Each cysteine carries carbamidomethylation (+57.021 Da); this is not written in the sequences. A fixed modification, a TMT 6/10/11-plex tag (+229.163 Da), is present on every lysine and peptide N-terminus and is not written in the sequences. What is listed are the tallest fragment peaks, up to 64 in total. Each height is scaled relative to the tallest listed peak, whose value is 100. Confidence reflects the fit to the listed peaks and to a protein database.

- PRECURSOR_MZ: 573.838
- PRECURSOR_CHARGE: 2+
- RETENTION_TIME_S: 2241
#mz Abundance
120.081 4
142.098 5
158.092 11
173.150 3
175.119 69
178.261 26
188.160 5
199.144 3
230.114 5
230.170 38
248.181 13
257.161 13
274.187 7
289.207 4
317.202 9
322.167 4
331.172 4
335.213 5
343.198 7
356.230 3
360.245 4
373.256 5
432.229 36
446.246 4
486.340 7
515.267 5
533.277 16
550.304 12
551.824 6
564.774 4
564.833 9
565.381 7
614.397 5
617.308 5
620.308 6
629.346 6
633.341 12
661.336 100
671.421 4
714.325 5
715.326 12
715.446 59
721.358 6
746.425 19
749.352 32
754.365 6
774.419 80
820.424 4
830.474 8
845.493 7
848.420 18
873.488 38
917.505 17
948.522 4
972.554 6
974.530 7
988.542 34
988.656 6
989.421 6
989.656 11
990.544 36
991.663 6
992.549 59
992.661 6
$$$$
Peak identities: y1 +R 175.119, y2 +V 274.187, y3 +V 373.256, y4 +L 486.340, y5 +Q 614.397, y6 +T 715.446, y7 +D 830.474, b1 +S 317.202, b2 +D 432.229, b3 +T 533.277, b4 +Q 661.336, b5 +L 774.419, b6 +V 873.488, b7 +V 972.554, y1-NH3 158.092, y2-NH3 257.161, y3-NH3 356.230, b3-H2O 515.267, a1 289.207, a4 633.341, a5 746.425, a6 845.493, parent-H2O^2+ 564.833, int VV 199.144, int TQ 230.114, int TQL 343.198, tag ion 230.170
Candidate: SDTQLVVR
Confidence: 99%
Close rivals: none
Elemental formula: C46[13C]4H88N13[15N]O16
Calculated mass: 1145.6607 Da
Matched intensity: 59%
Backbone bonds with an ion: 7 of 7
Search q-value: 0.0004
Stretches of unproven order: none

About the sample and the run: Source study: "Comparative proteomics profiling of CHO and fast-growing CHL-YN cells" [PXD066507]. Sample organism: Cricetulus griseus. Recorded for this sample: tmt channels: CHO-K1-IgG cells, CHL-YN-IgG cells, lung tissue (triplicates); fraction: 23. Peptides were produced with trypsin as the protease. MS2 spectra: HCD, acquired on Orbitrap Fusion Lumos.